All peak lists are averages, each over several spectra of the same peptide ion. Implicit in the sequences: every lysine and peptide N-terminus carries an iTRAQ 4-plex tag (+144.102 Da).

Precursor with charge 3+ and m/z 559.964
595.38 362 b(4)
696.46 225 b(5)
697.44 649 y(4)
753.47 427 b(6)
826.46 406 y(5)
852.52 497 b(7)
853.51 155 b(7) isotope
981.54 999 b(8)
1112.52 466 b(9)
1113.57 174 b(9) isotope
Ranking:
1) SYTVTGVEMFQK [99%]
Mods: only the fixed ones | Bond coverage: 6 of 11 | Species: Arabidopsis thaliana

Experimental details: The specimen is from Arabidopsis thaliana. Frag. method: CID. Fragment tolerance: 0.5 m/z.